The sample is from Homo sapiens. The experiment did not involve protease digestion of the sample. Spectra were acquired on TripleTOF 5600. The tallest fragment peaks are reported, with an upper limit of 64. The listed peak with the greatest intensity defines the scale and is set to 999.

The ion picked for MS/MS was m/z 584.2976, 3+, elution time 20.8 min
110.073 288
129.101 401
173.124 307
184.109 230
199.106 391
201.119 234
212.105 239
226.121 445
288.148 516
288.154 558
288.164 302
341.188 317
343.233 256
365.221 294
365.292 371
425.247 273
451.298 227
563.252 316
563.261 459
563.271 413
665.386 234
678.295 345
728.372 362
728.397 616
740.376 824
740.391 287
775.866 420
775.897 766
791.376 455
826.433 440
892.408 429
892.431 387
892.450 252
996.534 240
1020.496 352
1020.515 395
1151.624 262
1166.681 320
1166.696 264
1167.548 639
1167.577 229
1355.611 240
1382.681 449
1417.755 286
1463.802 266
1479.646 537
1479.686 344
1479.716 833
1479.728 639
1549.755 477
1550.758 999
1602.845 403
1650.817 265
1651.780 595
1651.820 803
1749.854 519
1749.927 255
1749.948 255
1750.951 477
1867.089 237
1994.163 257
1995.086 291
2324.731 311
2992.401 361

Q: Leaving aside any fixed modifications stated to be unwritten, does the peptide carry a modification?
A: Negative.

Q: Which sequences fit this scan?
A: VTAPNTFKTLDSWRD (99%)

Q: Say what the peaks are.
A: 563.261 y4+; 678.295 y5+; 740.376 y12++; 775.897 y13++; 791.376 y6+; 892.408 y7+; 1020.515 y8+; 1167.577 y9+; 1382.681 y11+; 1479.728 y12+; 1550.758 y13+; 1651.820 y14+

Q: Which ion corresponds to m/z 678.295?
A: Peak m/z 678.295 -> y5+: the last 5 residues (DSWRD), charge 1+.

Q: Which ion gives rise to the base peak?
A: The ion y13+ accounts for m/z 1550.758: the last 13 residues (APNTFKTLDSWRD), charge 1+.

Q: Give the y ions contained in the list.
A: y4, y5, y6, y7, y8, y9, y11, y12, y13 and y14.